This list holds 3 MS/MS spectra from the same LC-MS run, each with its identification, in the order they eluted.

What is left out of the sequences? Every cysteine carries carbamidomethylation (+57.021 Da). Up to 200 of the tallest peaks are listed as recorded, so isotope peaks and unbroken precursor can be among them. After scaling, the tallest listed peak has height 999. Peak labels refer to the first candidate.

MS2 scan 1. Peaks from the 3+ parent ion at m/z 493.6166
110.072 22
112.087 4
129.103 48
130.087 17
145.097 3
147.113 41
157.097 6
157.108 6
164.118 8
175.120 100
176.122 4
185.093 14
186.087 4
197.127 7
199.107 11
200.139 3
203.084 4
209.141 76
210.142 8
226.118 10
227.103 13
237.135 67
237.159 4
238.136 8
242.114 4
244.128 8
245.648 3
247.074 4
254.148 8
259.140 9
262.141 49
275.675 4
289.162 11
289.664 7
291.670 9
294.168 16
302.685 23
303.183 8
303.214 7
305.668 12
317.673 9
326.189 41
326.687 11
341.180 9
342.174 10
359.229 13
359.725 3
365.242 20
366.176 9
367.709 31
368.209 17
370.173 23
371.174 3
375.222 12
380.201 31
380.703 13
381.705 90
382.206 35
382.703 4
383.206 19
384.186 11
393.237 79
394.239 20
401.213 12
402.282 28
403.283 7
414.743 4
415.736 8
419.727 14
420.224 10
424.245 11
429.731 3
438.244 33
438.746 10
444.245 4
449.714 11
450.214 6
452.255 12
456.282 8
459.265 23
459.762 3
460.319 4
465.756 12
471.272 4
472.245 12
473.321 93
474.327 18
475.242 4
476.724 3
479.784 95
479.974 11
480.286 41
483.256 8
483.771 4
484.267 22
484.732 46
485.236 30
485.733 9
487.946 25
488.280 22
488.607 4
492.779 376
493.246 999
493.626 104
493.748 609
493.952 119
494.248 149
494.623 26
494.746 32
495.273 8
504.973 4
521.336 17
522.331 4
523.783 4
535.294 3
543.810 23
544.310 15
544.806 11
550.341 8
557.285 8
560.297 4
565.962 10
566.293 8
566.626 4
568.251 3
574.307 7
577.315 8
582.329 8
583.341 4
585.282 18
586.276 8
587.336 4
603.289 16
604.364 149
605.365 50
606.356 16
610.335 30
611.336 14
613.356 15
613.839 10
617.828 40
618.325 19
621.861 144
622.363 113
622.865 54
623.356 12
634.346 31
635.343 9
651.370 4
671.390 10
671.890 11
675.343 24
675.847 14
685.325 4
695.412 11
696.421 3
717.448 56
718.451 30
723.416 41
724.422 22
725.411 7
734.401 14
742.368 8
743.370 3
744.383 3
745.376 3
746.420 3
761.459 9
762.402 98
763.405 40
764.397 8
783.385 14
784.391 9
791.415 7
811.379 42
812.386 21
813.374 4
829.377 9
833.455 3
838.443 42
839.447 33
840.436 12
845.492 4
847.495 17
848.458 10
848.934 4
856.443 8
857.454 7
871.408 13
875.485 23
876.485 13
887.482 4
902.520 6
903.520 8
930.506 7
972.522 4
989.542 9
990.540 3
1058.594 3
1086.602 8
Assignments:
175.120 → y1 +R
303.214 → y2 +K
402.282 → y3 +V
473.321 → y4 +A
237.159 → y4++
604.364 → y5 +M
302.685 → y5++
717.448 → y6 +I
359.229 → y6++
845.492 → y7 +Q
902.520 → y8 +G
989.542 → y9 +S
495.273 → y9++
1086.602 → y10 +P
543.810 → y10++
294.168 → b2 +RH
393.237 → b3 +V
245.648 → b4++ +P
577.315 → b5 +S
289.162 → b5++
634.346 → b6 +G
317.673 → b6++
762.402 → b7 +Q
381.705 → b7++
875.485 → b8 +I
438.244 → b8++
157.108 → y1-H2O
587.336 → y5-NH3
414.743 → y7-NH3++
972.522 → y9-NH3
535.294 → y10-NH3++
375.222 → b3-H2O
237.135 → b4-NH3++
560.297 → b5-NH3
744.383 → b7-H2O
745.376 → b7-NH3
429.731 → b8-NH3++
365.242 → a3
847.495 → a8
487.946 → prec-NH3+++
157.097 → PS-CO internal
185.093 → PS internal
186.087 → GQ internal
197.127 → VP internal
203.084 → MA internal
242.114 → PSG internal
341.180 → VPSG internal
370.173 → PSGQ internal
483.256 → PSGQI internal
110.072 → Imm-H
112.087 → Imm-R-NH3
176.122 → y1 13C
289.664 → b5++ 13C
303.183 → y5++ 13C
371.174 → PSGQ internal 13C
382.206 → b7++ 13C
394.239 → b3 13C
403.283 → y3 13C
438.746 → b8++ 13C
474.327 → y4 13C
488.280 → prec-NH3+++ 13C
544.310 → y10++ 13C
605.365 → y5 13C
718.451 → y6 13C
763.405 → b7 13C
876.485 → b8 13C
990.540 → y9 13C
Hits:
1) RHVPSGQIMAVKR	99%
Modifications: none; Molecular formula: C63H111N23O16S; Calculated mass: 1477.8300 Da; Precursor mass error: -1.4 ppm; Bonds covered: 11 of 12; Source protein: Dual specificity mitogen-activated protein kinase kinase 6 (MAP2K6, P52564)

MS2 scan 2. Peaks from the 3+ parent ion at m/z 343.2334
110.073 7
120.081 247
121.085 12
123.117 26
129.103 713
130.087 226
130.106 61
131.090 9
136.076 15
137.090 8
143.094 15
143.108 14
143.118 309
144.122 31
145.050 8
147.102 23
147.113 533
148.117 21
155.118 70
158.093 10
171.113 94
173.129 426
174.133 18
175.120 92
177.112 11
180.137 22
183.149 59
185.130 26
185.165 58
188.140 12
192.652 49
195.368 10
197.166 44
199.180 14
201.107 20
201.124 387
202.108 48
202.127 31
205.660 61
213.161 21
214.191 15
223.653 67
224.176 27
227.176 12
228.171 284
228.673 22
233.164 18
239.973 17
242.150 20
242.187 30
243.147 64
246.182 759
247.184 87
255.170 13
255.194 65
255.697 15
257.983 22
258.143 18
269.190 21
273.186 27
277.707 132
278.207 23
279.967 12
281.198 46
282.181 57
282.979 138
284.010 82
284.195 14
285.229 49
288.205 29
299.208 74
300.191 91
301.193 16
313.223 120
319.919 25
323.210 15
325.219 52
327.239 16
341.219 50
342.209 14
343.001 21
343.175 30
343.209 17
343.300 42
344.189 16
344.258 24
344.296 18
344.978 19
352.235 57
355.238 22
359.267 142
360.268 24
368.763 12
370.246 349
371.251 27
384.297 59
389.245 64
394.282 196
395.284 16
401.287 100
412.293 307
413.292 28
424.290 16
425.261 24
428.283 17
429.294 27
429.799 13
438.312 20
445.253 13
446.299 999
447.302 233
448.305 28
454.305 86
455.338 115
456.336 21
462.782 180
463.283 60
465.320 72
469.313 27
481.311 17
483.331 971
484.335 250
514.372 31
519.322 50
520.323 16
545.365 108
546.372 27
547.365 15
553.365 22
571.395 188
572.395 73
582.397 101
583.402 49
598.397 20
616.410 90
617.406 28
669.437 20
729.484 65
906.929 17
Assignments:
147.113 → y1 +K
246.182 → y2 +V
359.267 → y3 +I
180.137 → y3++
446.299 → y4 +S
223.653 → y4++
545.365 → y5 +V
273.186 → y5++
616.410 → y6 +A
729.484 → y7 +I
429.294 → y8++ +K
171.113 → b2 +LG
299.208 → b3 +K
412.293 → b4 +I
483.331 → b5 +A
582.397 → b6 +V
669.437 → b7 +S
129.103 → y1-H2O
130.087 → y1-NH3
228.171 → y2-H2O
428.283 → y4-H2O
598.397 → y6-H2O
300.191 → y6-NH3++
281.198 → b3-H2O
282.181 → b3-NH3
394.282 → b4-H2O
465.320 → b5-H2O
233.164 → b5-H2O++
143.118 → a2
384.297 → a4
455.338 → a5
173.129 → SI-CO internal
185.130 → IA internal
185.165 → IV-CO internal
201.124 → SI internal
213.161 → IV internal
214.191 → KI-CO internal
242.187 → KI internal
258.143 → AVS internal
284.195 → IAV internal
313.223 → KIA internal
370.246 → GKIA internal
130.106 → y1-H2O 13C
131.090 → y1-NH3 13C
144.122 → a2 13C
148.117 → y1 13C
174.133 → SI-CO internal 13C
202.127 → SI internal 13C
247.184 → y2 13C
360.268 → y3 13C
371.251 → GKIA internal 13C
395.284 → b4-H2O 13C
413.292 → b4 13C
429.799 → y8++ 13C
447.302 → y4 13C
448.305 → y4 13C2
484.335 → b5 13C
546.372 → y5 13C
583.402 → b6 13C
Hits:
1) LGKIAVSIVK	99%
Modifications: none; Molecular formula: C48H90N12O12; Calculated mass: 1026.6801 Da; Precursor mass error: -1.7 ppm; Bonds covered: 8 of 9; Source protein: Dual specificity mitogen-activated protein kinase kinase 6 (MAP2K6, P52564)

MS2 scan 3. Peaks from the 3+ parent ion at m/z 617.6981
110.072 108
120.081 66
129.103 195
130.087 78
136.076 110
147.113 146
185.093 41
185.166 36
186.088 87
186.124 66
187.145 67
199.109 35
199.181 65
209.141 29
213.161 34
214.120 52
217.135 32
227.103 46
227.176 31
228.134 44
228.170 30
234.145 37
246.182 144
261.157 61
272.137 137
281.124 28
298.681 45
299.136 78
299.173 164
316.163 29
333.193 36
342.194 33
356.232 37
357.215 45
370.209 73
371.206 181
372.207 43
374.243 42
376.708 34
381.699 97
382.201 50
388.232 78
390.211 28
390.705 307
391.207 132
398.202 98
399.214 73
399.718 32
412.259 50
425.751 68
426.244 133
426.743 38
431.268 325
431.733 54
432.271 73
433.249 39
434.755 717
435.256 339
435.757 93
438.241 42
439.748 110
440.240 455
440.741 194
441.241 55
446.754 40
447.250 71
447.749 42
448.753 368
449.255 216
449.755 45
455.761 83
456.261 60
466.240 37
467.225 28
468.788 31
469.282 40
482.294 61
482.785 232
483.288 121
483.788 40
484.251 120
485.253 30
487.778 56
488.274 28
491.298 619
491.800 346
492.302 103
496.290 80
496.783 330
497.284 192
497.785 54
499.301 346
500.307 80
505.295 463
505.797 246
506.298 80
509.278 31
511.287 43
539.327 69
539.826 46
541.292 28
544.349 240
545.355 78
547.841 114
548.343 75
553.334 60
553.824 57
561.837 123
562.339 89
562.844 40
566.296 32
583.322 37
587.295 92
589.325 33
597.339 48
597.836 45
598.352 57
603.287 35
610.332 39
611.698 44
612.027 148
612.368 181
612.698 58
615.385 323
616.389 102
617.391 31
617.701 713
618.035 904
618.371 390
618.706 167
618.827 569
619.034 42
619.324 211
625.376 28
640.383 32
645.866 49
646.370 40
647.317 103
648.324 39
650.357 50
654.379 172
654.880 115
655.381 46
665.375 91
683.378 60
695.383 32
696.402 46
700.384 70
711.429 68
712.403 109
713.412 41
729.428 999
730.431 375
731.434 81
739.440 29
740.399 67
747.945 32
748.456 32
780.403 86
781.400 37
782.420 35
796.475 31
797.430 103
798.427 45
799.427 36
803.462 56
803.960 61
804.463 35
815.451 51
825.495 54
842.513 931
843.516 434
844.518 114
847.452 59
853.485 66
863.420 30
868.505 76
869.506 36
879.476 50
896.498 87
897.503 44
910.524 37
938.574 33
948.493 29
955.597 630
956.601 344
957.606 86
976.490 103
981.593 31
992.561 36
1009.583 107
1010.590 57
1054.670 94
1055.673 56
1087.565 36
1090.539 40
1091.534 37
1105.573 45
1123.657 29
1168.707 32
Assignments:
147.113 → y1 +K
246.182 → y2 +V
374.243 → y3 +Q
431.268 → y4 +G
544.349 → y5 +L
615.385 → y6 +A
729.428 → y7 +N
842.513 → y8 +I
955.597 → y9 +L
1054.670 → y10 +V
1168.707 → y11 +N
272.137 → b2 +RD
371.206 → b3 +V
499.301 → b4 +K
298.681 → b5++ +P
342.194 → b6++ +S
797.430 → b7 +N
399.214 → b7++
896.498 → b8 +V
448.753 → b8++
1009.583 → b9 +L
505.295 → b9++
561.837 → b10++ +I
654.379 → b12++ +NA
803.462 → b15++ +LGQ
129.103 → y1-H2O
130.087 → y1-NH3
228.170 → y2-H2O
356.232 → y3-H2O
357.215 → y3-NH3
712.403 → y7-NH3
938.574 → y9-NH3
665.375 → b6-H2O
333.193 → b6-H2O++
780.403 → b7-NH3
390.211 → b7-H2O++
390.705 → b7-NH3++
879.476 → b8-NH3
439.748 → b8-H2O++
440.240 → b8-NH3++
992.561 → b9-NH3
496.290 → b9-H2O++
496.783 → b9-NH3++
645.866 → b12-NH3++
868.505 → a8
981.593 → a9
611.698 → prec-H2O+++
612.027 → prec-NH3+++
617.701 → prec+++
185.093 → PS internal
185.166 → VL-CO internal
186.088 → NA internal
186.124 → NV-CO internal
199.181 → LI-CO internal
213.161 → VL internal
214.120 → NV internal
227.176 → LI internal
228.134 → IN internal
281.124 → PSN-H2O internal
299.136 → PSN internal
299.173 → INA internal
370.209 → ALGQ internal
398.202 → PSNV internal
412.259 → VKPS internal
511.287 → PSNVL internal
372.207 → b3 13C
391.207 → b7-NH3++ 13C
399.718 → b7++ 13C
432.271 → y4 13C
440.741 → b8-NH3++ 13C
441.241 → b8-NH3++ 13C2
449.255 → b8++ 13C
449.755 → b8++ 13C2
497.284 → b9-NH3++ 13C
497.785 → b9-NH3++ 13C2
500.307 → b4 13C
505.797 → b9++ 13C
506.298 → b9++ 13C2
545.355 → y5 13C
562.339 → b10++ 13C
562.844 → b10++ 13C2
616.389 → y6 13C
617.391 → y6 13C2
618.035 → prec+++ 13C
618.371 → prec+++ 13C2
618.706 → prec+++ 13C3
646.370 → b12-NH3++ 13C
654.880 → b12++ 13C
655.381 → b12++ 13C2
713.412 → y7-NH3 13C
730.431 → y7 13C
731.434 → y7 13C2
781.400 → b7-NH3 13C
798.427 → b7 13C
799.427 → b7 13C2
803.960 → b15++ 13C
804.463 → b15++ 13C2
843.516 → y8 13C
844.518 → y8 13C2
869.506 → a8 13C
897.503 → b8 13C
956.601 → y9 13C
957.606 → y9 13C2
1010.590 → b9 13C
1055.673 → y10 13C
Hits:
1) RDVKPSNVLINALGQVK	99%
Modifications: none; Molecular formula: C81H143N25O24; Calculated mass: 1850.0738 Da; Precursor mass error: -0.7 ppm; Bonds covered: 15 of 16; Source protein: Dual specificity mitogen-activated protein kinase kinase 6 (MAP2K6, P52564)

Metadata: This sample is of Homo sapiens origin. The spectra were recorded with HCD fragmentation.